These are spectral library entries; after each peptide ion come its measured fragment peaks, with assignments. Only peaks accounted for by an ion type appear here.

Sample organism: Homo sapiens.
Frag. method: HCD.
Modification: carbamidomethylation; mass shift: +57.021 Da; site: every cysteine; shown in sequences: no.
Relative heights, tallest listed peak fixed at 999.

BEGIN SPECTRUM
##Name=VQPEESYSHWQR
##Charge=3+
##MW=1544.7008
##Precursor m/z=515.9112
peak  ProductMz  RA  ion
1  110.0720  60  H immonium
2  136.0763  51  Y immonium
3  159.0924  32  W immonium
4  175.1199  191  y1
5  199.1087  387  internal PE-28
6  200.1403  43  a2
7  211.1089  343  b2-17
8  227.1040  431  internal PE
9  228.1353  459  b2
10  303.1793  155  y2
11  356.1474  237  internal PEE
12  440.2005  180  y10(3+)
13  443.1790  52  internal PEES
14  489.2599  299  y3
15  537.7420  126  y8-18(2+)
16  546.7480  161  y8(2+)
17  602.2679  166  y9-18(2+)
18  611.2739  184  y9(2+)
19  626.3228  226  y4
20  650.7878  32  y10-18(2+)
21  651.2918  42  y10-18(2+) 13C
22  659.7977  999  y10(2+)
23  713.3516  386  y5
24  715.3210  36  y11-17(2+)
25  876.4196  223  y6
26  963.4478  366  y7
27  1092.4889  455  y8
28  1204.5187  38  y9-17
29  1221.5245  242  y9
END SPECTRUM
Conf.: 99%

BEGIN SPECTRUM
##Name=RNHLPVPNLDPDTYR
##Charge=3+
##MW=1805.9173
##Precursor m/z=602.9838
peak  ProductMz  RA  ion
1  136.0760  48  Y immonium
2  169.1342  138  internal PV-28
3  175.1196  56  y1
4  197.1306  83  internal PV
5  201.1242  50  internal LD-28
6  212.1039  217  internal PN
7  229.1189  42  internal LD
8  261.1519  205  b4(2+)
9  309.6781  270  b5(2+)
10  325.1898  36  internal PNL
11  326.1600  42  y5(2+)
12  343.1635  44  internal NLD
13  359.2143  179  b6(2+)
14  408.2113  184  b3
15  439.2319  148  y3
16  440.2159  198  y7(2+)
17  464.7619  99  b8(2+)
18  493.3006  110  a4
19  521.2971  500  b4
20  545.7645  328  y9(2+)
21  554.2601  32  y4
22  578.8165  48  b10(2+)
23  586.2975  78  y10-18(2+)
24  651.3112  999  y5
25  689.4221  323  a6
26  717.4179  710  b6
27  766.3359  172  y6
28  879.4221  132  y7
29  993.4667  171  y8
30  1090.5223  381  y9
END SPECTRUM
Conf.: 99%

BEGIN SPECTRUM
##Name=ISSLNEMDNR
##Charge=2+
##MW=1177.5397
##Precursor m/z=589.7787
peak  ProductMz  RA  ion
1  173.1286  457  a2
2  175.1193  100  y1
3  183.1127  136  b2-18
4  201.1234  335  b2
5  226.0836  19  internal NE-18
6  244.0939  28  internal NE
7  270.1452  391  b3-18
8  288.1561  84  b3
9  289.1624  481  y2
10  357.1784  23  internal LNE
11  383.2309  31  b4-18
12  404.1893  132  y3
13  535.2307  304  y4
14  646.2598  39  y5-18
15  664.2714  335  y5
16  761.2905  123  y6-17
17  778.3163  999  y6
18  891.3960  268  y7
19  978.4327  694  y8
20  1065.4629  838  y9
END SPECTRUM
Conf.: 99%

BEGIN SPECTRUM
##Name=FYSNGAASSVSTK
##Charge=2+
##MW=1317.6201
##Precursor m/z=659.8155
peak  ProductMz  RA  ion
1  120.0806  839  F immonium
2  129.1019  172  y1-18
3  130.0862  50  y1-17
4  136.0753  872  Y immonium
5  147.1122  113  y1
6  202.0815  42  internal SN
7  223.1070  42  internal YS-28
8  248.1589  54  y2
9  251.0993  46  internal YS
10  259.1022  37  internal SNG
11  283.1431  999  a2
12  311.1376  237  b2
13  335.1909  179  y3
14  380.1586  35  b3-18
15  398.1656  62  b3
16  434.2592  62  y4
17  521.2899  88  y5
18  552.2064  30  b5-17
19  608.3234  178  y6
20  679.3590  300  y7
21  750.3950  101  y8
22  807.4164  261  y9
23  904.4249  31  y10-17
24  921.4622  167  y10
25  990.4860  50  y11-18
26  991.4702  132  y11-17
27  1008.4929  625  y11
28  1171.5535  47  y12
END SPECTRUM
Conf.: 99%